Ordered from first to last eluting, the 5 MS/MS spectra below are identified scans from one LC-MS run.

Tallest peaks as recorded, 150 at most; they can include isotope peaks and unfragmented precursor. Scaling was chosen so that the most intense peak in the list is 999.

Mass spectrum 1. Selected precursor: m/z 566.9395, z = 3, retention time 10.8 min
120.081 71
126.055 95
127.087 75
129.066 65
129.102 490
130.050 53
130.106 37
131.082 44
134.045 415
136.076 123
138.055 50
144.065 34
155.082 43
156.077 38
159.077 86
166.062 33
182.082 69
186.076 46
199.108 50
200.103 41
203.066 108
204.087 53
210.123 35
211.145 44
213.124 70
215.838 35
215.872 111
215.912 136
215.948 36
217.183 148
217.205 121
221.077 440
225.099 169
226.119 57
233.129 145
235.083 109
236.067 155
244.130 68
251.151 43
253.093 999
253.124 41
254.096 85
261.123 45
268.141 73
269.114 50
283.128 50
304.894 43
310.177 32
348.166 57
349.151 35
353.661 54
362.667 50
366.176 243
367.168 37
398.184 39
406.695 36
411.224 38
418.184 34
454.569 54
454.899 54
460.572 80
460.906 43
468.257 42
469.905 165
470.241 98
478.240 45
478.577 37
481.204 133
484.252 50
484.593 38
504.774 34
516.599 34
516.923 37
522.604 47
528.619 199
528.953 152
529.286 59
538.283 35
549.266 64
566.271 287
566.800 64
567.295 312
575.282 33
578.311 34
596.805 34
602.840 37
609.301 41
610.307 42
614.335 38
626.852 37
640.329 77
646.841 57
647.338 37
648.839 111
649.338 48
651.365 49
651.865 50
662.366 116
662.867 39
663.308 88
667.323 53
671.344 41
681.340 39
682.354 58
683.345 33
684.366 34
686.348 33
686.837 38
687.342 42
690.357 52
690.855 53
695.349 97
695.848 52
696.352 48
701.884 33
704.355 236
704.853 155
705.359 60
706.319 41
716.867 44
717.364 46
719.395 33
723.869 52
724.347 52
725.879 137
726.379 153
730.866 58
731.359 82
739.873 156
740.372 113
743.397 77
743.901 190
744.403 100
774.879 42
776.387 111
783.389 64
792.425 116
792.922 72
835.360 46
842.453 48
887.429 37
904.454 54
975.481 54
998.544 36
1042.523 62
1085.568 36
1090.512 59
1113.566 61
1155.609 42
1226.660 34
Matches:
#1 DHIDKDAQIRSQASD, 0.99
Intensity explained: 40% | Cleavages seen: 13 of 14 | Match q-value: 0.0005 | Source protein: Uncharacterized protein (HERILL_LOCUS5467, A0A7R8ULW8) | Protein's organism: Hermetia illucens | Measured neutral mass: 1697.797 Da
Identified fragments: AS-CO internal = 131.082, y1 = 134.045, AS internal = 159.077, AQ internal = 200.103, y2-H2O = 203.066, y2 = 221.077, a2 = 225.099, b2-H2O = 235.083, DK internal = 244.130, HI internal = 251.151, b2 = 253.093, b2 13C = 254.096, b3-H2O = 348.166, b6-H2O^2 = 353.661, b6^2 = 362.667, b3 = 366.176, b7^2 = 398.184, b4 = 481.204, b10^2 = 596.805, b5 = 609.301, b11^2 = 640.329, y6 = 663.308, y12^2 = 667.323, b12-H2O^2 = 695.349, b12-H2O^2 13C = 695.848, b12-H2O^2 13C2 = 696.352, b12^2 = 704.355, b12^2 13C = 704.853, b12^2 13C2 = 705.359, b6-H2O = 706.319, y13^2 = 723.869, b13-H2O^2 = 730.866, b13-NH3^2 = 731.359, b13^2 = 739.873, b13^2 13C = 740.372, b14-NH3^2 = 774.879, y7 = 776.387, b14^2 = 783.389, y8-NH3 = 887.429, y8 = 904.454, y9 = 975.481, y10 = 1090.512

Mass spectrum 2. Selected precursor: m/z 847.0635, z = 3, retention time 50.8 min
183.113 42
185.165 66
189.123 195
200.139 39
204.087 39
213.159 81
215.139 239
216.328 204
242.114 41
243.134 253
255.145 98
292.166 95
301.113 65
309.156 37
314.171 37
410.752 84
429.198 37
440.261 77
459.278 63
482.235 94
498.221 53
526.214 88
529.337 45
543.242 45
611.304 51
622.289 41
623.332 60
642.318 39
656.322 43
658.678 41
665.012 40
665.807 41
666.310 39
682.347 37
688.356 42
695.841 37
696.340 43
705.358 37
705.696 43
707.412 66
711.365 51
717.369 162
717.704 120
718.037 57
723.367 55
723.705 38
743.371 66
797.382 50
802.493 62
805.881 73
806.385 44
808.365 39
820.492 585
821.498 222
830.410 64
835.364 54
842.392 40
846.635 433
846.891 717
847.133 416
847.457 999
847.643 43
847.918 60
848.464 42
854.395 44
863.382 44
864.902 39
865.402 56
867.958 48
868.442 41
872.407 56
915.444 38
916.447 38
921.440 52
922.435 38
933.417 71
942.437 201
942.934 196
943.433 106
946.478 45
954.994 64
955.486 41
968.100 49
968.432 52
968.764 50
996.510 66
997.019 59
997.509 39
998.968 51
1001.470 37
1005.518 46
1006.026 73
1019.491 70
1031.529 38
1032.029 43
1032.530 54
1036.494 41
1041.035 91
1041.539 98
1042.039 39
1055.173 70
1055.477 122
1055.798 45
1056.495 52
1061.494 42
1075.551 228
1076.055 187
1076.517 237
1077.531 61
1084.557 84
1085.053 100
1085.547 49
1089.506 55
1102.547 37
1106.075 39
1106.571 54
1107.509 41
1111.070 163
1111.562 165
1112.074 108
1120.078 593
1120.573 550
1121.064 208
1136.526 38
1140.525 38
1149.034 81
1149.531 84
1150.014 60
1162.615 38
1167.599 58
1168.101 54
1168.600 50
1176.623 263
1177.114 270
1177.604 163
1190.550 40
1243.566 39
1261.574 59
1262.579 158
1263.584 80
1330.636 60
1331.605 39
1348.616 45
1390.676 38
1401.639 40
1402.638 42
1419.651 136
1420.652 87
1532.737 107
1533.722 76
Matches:
#1 LEADNIGTDGYKWGFETSDGKVH, 0.99
Intensity explained: 19% | Cleavages seen: 16 of 22 | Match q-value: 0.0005 | Source protein: Uncharacterized protein (HERILL_LOCUS6160, A0A7R8UMF6) | Protein's organism: Hermetia illucens | Measured neutral mass: 2538.169 Da
Identified fragments: a2 = 215.139, b2 = 243.134, y2 = 255.145, ADN internal = 301.113, b3 = 314.171, b4 = 429.198, y4 = 440.261, b5-NH3 = 526.214, b5 = 543.242, y6 = 642.318, b6 = 656.322, y12^2 = 695.841, y12^2 13C = 696.340, y7 = 743.371, b8-NH3 = 797.382, y14^2 = 805.881, y14^2 13C = 806.385, y8-H2O = 854.395, y15^2 = 863.382, y8 = 872.407, y17-H2O^2 = 933.417, y17^2 = 942.437, y17^2 13C = 942.934, y17^2 13C2 = 943.433, y18^2 = 998.968, y9-H2O = 1001.470, y9 = 1019.491, y10 = 1076.517, y21-NH3^2 = 1140.525, y21^2 = 1149.034, y21^2 13C = 1149.531, y11 = 1262.579, y11 13C = 1263.584, y12 = 1390.676

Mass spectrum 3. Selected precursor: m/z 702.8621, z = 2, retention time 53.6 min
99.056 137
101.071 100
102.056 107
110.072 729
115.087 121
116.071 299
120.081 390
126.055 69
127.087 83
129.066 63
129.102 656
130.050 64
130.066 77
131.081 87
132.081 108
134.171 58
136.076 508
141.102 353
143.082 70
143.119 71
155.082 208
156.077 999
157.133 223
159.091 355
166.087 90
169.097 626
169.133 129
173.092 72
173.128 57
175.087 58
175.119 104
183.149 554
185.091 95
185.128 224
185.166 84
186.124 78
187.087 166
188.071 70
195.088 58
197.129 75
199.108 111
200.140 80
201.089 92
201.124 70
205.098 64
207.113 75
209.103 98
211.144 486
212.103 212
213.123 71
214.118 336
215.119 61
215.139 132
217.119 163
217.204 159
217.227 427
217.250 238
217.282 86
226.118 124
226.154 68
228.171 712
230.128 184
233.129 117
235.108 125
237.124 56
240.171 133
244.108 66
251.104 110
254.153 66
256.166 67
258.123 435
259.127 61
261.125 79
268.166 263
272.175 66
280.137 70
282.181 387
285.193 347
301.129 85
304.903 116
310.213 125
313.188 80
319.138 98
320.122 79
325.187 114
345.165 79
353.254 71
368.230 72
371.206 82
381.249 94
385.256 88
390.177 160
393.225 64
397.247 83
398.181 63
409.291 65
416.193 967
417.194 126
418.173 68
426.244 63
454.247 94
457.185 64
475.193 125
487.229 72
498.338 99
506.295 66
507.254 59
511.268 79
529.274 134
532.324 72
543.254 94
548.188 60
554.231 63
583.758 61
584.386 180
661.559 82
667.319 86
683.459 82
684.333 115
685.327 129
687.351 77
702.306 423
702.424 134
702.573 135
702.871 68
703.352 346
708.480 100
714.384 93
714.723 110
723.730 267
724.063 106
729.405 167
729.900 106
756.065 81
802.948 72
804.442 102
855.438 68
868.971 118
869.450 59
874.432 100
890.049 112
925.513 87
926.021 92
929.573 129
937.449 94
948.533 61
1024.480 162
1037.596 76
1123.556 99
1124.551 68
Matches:
#1 APIVSSYSALPYH, 0.99
Intensity explained: 26% | Cleavages seen: 9 of 12 | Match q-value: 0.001 | Source protein: Uncharacterized protein (HERILL_LOCUS4050, A0A7R8UHV2) | Protein's organism: Hermetia illucens | Measured neutral mass: 1403.710 Da
Identified fragments: H immonium = 110.072, Y immonium = 136.076, a2 = 141.102, y1 = 156.077, b2 = 169.097, b3 = 282.181, y2-H2O = 301.129, PIV internal = 310.213, y2 = 319.138, a4 = 353.254, b4 = 381.249, PIVS internal = 397.247, y3-H2O = 398.181, y3 = 416.193, y3 13C = 417.194, y4-H2O = 511.268, y4 = 529.274, y6 = 687.351, y8 = 937.449, y9 = 1024.480, y10 = 1123.556, y10 13C = 1124.551

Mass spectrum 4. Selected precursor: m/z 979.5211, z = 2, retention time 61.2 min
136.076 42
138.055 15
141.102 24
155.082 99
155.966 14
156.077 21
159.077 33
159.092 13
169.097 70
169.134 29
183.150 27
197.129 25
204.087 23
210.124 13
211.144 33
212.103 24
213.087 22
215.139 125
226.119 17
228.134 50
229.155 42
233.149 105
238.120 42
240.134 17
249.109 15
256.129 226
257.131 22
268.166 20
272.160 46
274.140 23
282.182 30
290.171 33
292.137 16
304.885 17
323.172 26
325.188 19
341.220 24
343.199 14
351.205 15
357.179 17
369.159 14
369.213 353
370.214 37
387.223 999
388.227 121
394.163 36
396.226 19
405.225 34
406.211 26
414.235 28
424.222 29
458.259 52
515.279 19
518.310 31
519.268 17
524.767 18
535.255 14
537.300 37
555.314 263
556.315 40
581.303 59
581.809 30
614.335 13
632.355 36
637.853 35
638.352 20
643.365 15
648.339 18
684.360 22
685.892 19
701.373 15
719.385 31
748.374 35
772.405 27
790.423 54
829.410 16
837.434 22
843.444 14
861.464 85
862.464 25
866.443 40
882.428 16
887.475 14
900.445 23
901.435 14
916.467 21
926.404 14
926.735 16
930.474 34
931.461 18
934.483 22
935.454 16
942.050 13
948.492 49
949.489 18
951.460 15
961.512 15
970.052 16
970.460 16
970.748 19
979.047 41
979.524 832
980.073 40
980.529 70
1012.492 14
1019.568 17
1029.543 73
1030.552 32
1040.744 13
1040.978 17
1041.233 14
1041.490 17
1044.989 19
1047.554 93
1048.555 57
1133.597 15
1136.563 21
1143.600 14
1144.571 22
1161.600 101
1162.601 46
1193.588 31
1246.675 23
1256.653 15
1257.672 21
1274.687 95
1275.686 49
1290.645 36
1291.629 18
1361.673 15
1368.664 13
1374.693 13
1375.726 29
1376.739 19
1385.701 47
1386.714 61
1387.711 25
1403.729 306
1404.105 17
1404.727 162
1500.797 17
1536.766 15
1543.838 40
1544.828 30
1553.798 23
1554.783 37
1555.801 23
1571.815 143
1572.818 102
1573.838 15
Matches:
#1 LPGHLNSAASVNLEPAPGTL, 0.99
Intensity explained: 79% | Cleavages seen: 17 of 19 | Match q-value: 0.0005 | Source protein: Cuticle protein (HERILL_LOCUS2541, A0A7R8YNI9) | Protein's organism: Hermetia illucens | Measured neutral mass: 1957.028 Da
Identified fragments: PA-CO internal = 141.102, PG internal = 155.082, SA internal = 159.077, PA internal = 169.097, a2 = 183.150, b2 = 211.144, y2-H2O = 215.139, APG internal = 226.119, LN internal = 228.134, y2 = 233.149, PGT-H2O internal = 238.120, PGT internal = 256.129, PGT internal 13C = 257.131, b3 = 268.166, y3-H2O = 272.160, y3 = 290.171, PAPG internal = 323.172, NLE internal = 357.179, y4-H2O = 369.213, y4-H2O 13C = 370.214, y4 = 387.223, y4 13C = 388.227, b4 = 405.225, SVNL internal = 414.235, PAPGT internal = 424.222, y5 = 458.259, b11-H2O^2 = 515.279, b5 = 518.310, PGHLN internal = 519.268, y6-H2O = 537.300, y6 = 555.314, y6 13C = 556.315, b12^2 = 581.303, b12^2 13C = 581.809, b6-H2O = 614.335, b6 = 632.355, b13^2 = 637.853, b13^2 13C = 638.352, y7 = 684.360, b7-H2O = 701.373, b7 = 719.385, b8-H2O = 772.405, b8 = 790.423, y17-NH3^2 = 837.434, b9-H2O = 843.444, b9 = 861.464, b9 13C = 862.464, b10-H2O = 930.474, b10-NH3 = 931.461, b10 = 948.492, b10 13C = 949.489, parent^2 = 979.524, a11 = 1019.568, b11-H2O = 1029.543, b11-H2O 13C = 1030.552, b11 = 1047.554, b11 13C = 1048.555, b12-H2O = 1143.600, b12-NH3 = 1144.571, b12 = 1161.600, b12 13C = 1162.601, b13-NH3 = 1257.672, b13 = 1274.687, b13 13C = 1275.686, a14 = 1375.726, a14 13C = 1376.739, b14-H2O = 1385.701, b14-NH3 = 1386.714, b14-NH3 13C = 1387.711, b14 = 1403.729, b14 13C = 1404.727, b15 = 1500.797, y16 = 1553.798, b16-NH3 = 1554.783, b16 = 1571.815, b16 13C = 1572.818

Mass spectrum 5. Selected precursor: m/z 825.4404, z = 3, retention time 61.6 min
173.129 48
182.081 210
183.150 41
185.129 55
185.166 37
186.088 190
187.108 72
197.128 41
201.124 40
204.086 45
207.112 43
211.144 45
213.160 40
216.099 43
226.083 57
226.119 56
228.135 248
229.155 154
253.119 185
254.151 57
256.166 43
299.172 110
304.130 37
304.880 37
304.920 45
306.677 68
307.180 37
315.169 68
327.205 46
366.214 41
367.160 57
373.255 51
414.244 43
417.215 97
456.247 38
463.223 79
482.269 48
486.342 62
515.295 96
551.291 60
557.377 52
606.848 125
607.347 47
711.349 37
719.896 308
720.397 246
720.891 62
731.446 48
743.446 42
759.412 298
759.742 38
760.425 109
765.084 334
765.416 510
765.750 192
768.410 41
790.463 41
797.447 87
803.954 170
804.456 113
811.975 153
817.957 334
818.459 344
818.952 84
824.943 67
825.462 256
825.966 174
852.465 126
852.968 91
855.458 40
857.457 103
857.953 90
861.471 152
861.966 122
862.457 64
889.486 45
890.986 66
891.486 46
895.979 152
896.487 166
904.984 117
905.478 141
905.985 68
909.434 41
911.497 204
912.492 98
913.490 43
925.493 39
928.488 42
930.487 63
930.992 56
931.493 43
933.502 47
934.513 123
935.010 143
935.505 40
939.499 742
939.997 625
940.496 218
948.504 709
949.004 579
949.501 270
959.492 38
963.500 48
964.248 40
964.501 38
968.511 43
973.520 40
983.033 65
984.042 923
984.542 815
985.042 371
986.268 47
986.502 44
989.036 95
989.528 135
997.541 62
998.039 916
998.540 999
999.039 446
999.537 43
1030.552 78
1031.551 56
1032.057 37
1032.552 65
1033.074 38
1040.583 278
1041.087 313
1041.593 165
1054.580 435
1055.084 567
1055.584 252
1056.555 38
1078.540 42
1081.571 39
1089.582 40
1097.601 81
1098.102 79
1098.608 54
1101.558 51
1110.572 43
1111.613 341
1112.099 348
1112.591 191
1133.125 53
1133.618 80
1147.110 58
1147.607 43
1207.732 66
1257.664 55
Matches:
#1 ARSVTPFPVTRPEPVSSSVLNAY, 0.99
Intensity explained: 54% | Cleavages seen: 14 of 22 | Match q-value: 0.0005 | Source protein: Uncharacterized protein (HERILL_LOCUS12711, A0A7R8YYK9) | Protein's organism: Hermetia illucens | Measured neutral mass: 2473.299 Da
Identified fragments: VT-CO internal = 173.129, y1 = 182.081, VL-CO internal = 185.166, NA internal = 186.088, SV internal = 187.108, PV internal = 197.128, VT internal = 201.124, VL internal = 213.160, LN internal = 228.135, y2 = 253.119, LNA internal = 299.172, b6^2 = 306.677, b6^2 13C = 307.180, VLN internal = 327.205, y3 = 367.160, b4 = 414.244, y4-NH3 = 463.223, b5 = 515.295, b11^2 = 606.848, b11^2 13C = 607.347, b13^2 = 719.896, b13^2 13C = 720.397, b7 = 759.412, b15^2 = 817.957, b15^2 13C = 818.459, b16-H2O^2 = 852.465, b16-H2O^2 13C = 852.968, b16^2 = 861.471, b16^2 13C = 861.966, b17-H2O^2 = 895.979, b17-H2O^2 13C = 896.487, b17^2 = 904.984, b17^2 13C = 905.478, b17^2 13C2 = 905.985, b18-H2O^2 = 939.499, b18-H2O^2 13C = 939.997, b18-H2O^2 13C2 = 940.496, b18^2 = 948.504, b18^2 13C = 949.004, b18^2 13C2 = 949.501, b19-H2O^2 = 989.036, b19-NH3^2 = 989.528, b19^2 = 998.039, b19^2 13C = 998.540, b19^2 13C2 = 999.039, b19^2 13C3 = 999.537, b20^2 = 1054.580, b20^2 13C = 1055.084, b20^2 13C2 = 1055.584, b21^2 = 1111.613, b22^2 = 1147.110, b22^2 13C = 1147.607

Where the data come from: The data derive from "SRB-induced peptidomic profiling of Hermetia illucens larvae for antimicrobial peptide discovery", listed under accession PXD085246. The sample was sourced from Hermetia illucens. Whole larvae collected 24 h after injection were ground in liquid nitrogen and lysed in 8 M urea with protease inhibitor, sonicated and centrifuged; peptides were collected by ultrafiltration and analysed by EASY-nLC 1200 nanoLC-MS/MS on a Q Exactive HF-X. Experimental condition: material: whole larvae; time: fifth-instar larvae, 24 h after challenge; treatment: untreated control; extract: 8 M urea lysate, ultrafiltration filtrate (peptides). Peptides analyzed as is, no protease digest. Data were collected with HCD fragmentation on Q Exactive HF-X.